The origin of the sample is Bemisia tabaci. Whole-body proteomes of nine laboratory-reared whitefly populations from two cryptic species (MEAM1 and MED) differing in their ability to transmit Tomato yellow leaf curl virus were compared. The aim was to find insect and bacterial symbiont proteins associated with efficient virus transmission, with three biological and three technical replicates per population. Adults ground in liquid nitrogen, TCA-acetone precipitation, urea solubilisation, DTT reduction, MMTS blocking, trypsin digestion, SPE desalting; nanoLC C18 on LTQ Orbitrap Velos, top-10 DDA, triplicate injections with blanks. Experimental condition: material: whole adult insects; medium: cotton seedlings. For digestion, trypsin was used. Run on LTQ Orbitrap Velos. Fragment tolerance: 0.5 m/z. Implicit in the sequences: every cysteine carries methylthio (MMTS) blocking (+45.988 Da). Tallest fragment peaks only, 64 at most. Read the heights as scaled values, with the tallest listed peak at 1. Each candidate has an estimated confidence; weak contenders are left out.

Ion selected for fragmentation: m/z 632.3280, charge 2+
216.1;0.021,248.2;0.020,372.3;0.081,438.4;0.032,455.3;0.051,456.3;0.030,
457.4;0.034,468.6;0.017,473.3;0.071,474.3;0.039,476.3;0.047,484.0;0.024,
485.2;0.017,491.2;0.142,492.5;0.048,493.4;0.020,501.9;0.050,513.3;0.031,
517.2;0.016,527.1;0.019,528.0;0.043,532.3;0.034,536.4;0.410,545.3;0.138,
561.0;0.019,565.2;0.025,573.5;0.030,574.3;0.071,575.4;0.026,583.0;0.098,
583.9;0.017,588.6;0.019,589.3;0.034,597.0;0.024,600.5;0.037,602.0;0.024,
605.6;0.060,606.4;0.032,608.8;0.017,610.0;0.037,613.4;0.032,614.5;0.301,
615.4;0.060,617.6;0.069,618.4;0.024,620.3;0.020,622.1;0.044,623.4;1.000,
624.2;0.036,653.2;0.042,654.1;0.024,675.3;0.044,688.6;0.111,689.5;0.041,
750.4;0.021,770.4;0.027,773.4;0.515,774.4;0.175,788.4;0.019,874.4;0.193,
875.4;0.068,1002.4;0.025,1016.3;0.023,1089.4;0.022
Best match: SSSQTPSLEVTK
Certainty: 0.99
Close rivals: nothing close
Modified residues: none | Formula: C52H90N14O22 | Calculated mass: 1262.6354 Da | Error: +4.8 ppm | Backbone bonds with an ion: 7 of 11 | Protein match: Microtubule-associated protein futsch (BEMITA_LOCUS7537, A0A9P0C8R0) | Measured neutral mass: 1262.641 Da
Fragment assignments:
ion	m/z
y2	248.2
b4-H2O	372.3
b5-H2O	473.3
y4	476.3
b5	491.2
y9++	501.9
y10-H2O++	536.4
y10++	545.3
y5	589.3
precursor-H2O++	623.4
b7	675.3
b8-H2O	770.4
y7	773.4
y7 iso1	774.4
b8	788.4
y8	874.4
y8 iso1	875.4